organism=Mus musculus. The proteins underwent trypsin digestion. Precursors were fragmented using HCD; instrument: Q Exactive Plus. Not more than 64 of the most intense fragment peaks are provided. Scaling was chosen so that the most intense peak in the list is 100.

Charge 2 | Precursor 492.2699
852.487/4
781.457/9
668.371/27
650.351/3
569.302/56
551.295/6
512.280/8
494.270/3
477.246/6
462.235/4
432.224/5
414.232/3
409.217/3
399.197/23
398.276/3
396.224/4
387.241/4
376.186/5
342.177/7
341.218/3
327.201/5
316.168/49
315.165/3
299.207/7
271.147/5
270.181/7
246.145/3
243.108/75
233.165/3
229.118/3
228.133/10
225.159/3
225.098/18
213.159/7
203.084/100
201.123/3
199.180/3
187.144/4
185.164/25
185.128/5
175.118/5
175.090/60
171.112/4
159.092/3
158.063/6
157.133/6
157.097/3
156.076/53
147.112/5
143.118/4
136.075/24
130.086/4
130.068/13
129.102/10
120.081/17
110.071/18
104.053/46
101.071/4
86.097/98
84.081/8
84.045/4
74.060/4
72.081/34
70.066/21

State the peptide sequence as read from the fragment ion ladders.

Taking the precursor at m/z 492.2699 with its charge of 2+, we get a neutral mass of 982.525 Da.

y ladder as read from the C-terminus, with water plus a proton (19.018) as the base:
y1 156.076: +137.058 = H
y2 243.108: +87.032 = S
y3 342.177: +99.069 = V
y4 399.197: +57.020 = G
y5 512.280: +113.083 = L/I
y6 569.302: +57.022 = G
y7 668.371: +99.069 = V
y8 781.457: +113.086 = L/I
y9 852.487: +71.030 = A
Final y -> MH+: 131.05 = M

The b-ion series, read from the N-terminus, with a start of 1.007 (one proton):
b2 203.084: +202.077 = possibly A + M, or D + S, or T + T
b3 316.168: +113.084 = L/I

The spectrum is assigned to MALVGLGVSH, calculated mass 982.527 Da. The masses do not tell L from I, so that choice is not read from the ladders.

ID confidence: very high
Peak assignments: 156.076 (y1), 243.108 (y2), 342.177 (y3), 399.197 (y4), 512.280 (y5), 569.302 (y6), 668.371 (y7), 781.457 (y8), 852.487 (y9), 203.084 (b2), 316.168 (b3), 225.098 (y2-H2O), 494.270 (y5-H2O), 551.295 (y6-H2O), 175.090 (a2), 129.102 (VG-CO internal), 143.118 (GL-CO internal), 157.097 (VG internal), 157.133 (AL-CO internal), 171.112 (GL internal), 185.128 (AL internal), 185.164 (LV-CO internal), 213.159 (LV internal), 228.133 (GLG internal), 270.181 (LVG internal), 327.201 (VGLG internal), 341.218 (ALVG internal), 72.081 (V immonium), 86.097 (L/I immonium), 104.053 (M immonium), 110.071 (H immonium)